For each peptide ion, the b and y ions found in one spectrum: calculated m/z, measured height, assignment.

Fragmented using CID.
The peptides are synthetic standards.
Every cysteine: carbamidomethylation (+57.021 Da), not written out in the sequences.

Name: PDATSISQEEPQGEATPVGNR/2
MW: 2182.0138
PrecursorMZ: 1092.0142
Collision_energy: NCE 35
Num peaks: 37
346.183 24 y3
385.172 45 b4
445.252 5 y4
472.204 13 b5
542.305 499 y5
563.286 26 y11^2
585.288 22 b6
643.352 142 y6
672.320 12 b7
714.389 221 y7
800.378 62 b8
843.432 81 y8
899.932 12 y17^2
900.453 189 y9
929.421 112 b9
950.456 42 y18^2
985.974 134 y19^2
1028.512 197 y10
1043.488 18 y20^2
1058.464 331 b10
1125.565 999 y11
1155.516 42 b11
1254.607 263 y12
1283.575 91 b12
1340.596 51 b13
1383.650 115 y13
1469.639 112 b14
1511.708 80 y14
1540.676 107 b15
1598.740 299 y15
1641.724 236 b16
1711.825 50 y16
1798.857 30 y17
1837.845 94 b18
1894.866 11 b19
1899.904 7 y18
1970.941 2 y19

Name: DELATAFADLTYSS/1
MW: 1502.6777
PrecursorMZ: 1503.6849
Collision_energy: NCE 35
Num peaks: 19
429.198 8 b4
530.246 22 b5
570.277 4 y5
601.283 112 b6
685.304 31 y6
748.351 150 b7
756.341 53 y7
819.388 183 b8
903.409 159 y8
934.415 230 b9
974.447 93 y9
1047.499 646 b10
1075.494 124 y10
1146.531 100 y11
1148.547 774 b11
1259.615 38 y12
1311.610 660 b12
1388.658 15 y13
1398.642 999 b13

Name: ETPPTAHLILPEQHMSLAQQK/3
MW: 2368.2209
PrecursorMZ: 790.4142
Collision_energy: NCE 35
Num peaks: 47
231.098 11 b2
275.171 40 y2
294.179 5 y5^2
328.150 31 b3
403.215 36 y7^2
403.230 36 y3
424.219 28 b8^2
425.203 27 b4
471.745 124 y8^2
474.267 124 y4
535.774 129 y9^2
537.303 19 b10^2
585.830 21 b11^2
587.351 65 y5
597.288 80 b6
600.296 35 y10^2
648.822 999 y11^2
650.351 103 b12^2
674.383 300 y6
705.364 404 y12^2
734.347 94 b7
761.906 589 y13^2
782.910 47 b14^2
805.424 189 y7
818.448 165 y14^2
847.431 52 b8
848.430 73 b15^2
886.977 289 y15^2
891.946 50 b16^2
922.496 160 y16^2
942.483 333 y8
948.488 47 b17^2
960.515 77 b9
1021.546 247 y18^2
1048.036 132 b19^2
1070.073 803 y19^2
1070.541 803 y9
1073.599 166 b10
1112.065 103 b20^2
1120.596 56 y20^2
1170.652 18 b11
1199.584 52 y10
1296.636 98 y11
1299.694 59 b12
1409.721 41 y12
1427.753 13 b13
1635.889 4 y14

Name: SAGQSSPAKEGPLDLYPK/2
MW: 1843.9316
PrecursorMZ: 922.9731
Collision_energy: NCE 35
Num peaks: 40
344.156 51 b4
407.229 221 y3
431.188 27 b5
472.228 9 b10^2
516.274 1 y9^2
518.221 55 b6
520.313 590 y4
549.265 5 b12^2
580.322 31 y10^2
615.273 19 b7
635.340 98 y5
663.320 111 b14^2
664.366 101 y12^2
686.310 41 b8
707.882 111 y13^2
748.424 9 y6
751.398 129 y14^2
801.394 66 b16^2
814.405 88 b9
815.428 75 y15^2
843.938 358 y16^2
845.477 179 y7
849.920 19 b17^2
879.457 63 y17^2
902.498 570 y8
943.448 218 b10
1000.469 94 b11
1031.541 295 y9
1097.522 10 b12
1159.636 160 y10
1210.606 81 b13
1230.673 61 y11
1325.633 876 b14
1327.726 861 y12
1414.758 128 y13
1438.717 228 b15
1501.790 112 y14
1601.781 999 b16
1686.870 1 y16
1698.833 2 b17

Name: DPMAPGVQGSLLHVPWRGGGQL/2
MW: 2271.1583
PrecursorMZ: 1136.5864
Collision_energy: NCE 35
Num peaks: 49
344.127 2 b3
415.165 6 b4
431.225 1 y5
512.217 1 b5
569.239 1 b6
587.326 7 y6
610.338 1 y11^2
652.327 1 b13^2
668.307 6 b7
710.396 2 y13^2
750.387 1 b15^2
773.405 5 y7
796.366 6 b8
802.936 4 y15^2
843.427 1 b16^2
852.471 7 y16^2
853.387 9 b9
870.458 391 y8
880.981 6 y17^2
921.478 15 b17^2
929.508 157 y18^2
940.419 5 b10
949.988 8 b18^2
965.026 178 y19^2
969.526 78 y9
978.499 5 b19^2
1007.010 5 b20^2
1030.547 69 y20^2
1053.503 7 b11
1071.039 26 b21^2
1079.073 999 y21^2
1106.585 76 y10
1166.587 14 b12
1219.669 32 y11
1303.646 48 b13
1332.754 11 y12
1402.715 165 b14
1419.786 7 y13
1476.807 40 y14
1499.767 2 b15
1604.866 27 y15
1685.847 3 b16
1703.934 3 y16
1760.955 6 y17
1841.948 1 b17
1858.008 41 y18
1898.969 1 b18
1929.045 7 y19
1955.991 1 b19